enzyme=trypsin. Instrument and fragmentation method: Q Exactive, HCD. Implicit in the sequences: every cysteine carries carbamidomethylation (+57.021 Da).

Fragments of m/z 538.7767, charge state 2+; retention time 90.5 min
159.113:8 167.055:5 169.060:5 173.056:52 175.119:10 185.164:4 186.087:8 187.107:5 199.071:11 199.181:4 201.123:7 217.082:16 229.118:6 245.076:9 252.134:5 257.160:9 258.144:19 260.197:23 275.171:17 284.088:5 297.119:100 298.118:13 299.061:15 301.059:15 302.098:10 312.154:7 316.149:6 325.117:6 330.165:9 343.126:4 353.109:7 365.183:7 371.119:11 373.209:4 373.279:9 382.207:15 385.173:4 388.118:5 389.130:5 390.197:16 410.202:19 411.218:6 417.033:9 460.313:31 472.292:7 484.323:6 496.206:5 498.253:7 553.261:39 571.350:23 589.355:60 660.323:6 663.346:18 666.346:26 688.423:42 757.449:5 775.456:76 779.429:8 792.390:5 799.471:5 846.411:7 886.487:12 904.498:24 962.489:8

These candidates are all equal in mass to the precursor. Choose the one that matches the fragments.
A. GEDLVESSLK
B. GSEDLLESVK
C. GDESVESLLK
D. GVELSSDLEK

C, sequence GDESVESLLK. Compare the matched b and y ions: 3 for A, 2 for B, 10 for C and 0 for D.

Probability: 0.99
Peak labels: internal-SV-CO at 159.113, b2+ at 173.056, internal-SV at 187.107, internal-ES-H2O at 199.071, internal-SL at 201.123, internal-ES at 217.082, internal-VE at 229.118, internal-DE at 245.076, y2+ at 260.197, b3-H2O+ at 284.088, b3+ at 302.098, internal-ESL-H2O at 312.154, internal-ESV at 316.149, internal-ESL at 330.165, b4-H2O+ at 371.119, y3+ at 373.279, b4+ at 389.130, y4+ at 460.313, y5-H2O+ at 571.350, y5+ at 589.355, y6+ at 688.423, y7-H2O+ at 757.449, y7+ at 775.456, y8-H2O+ at 886.487, y8+ at 904.498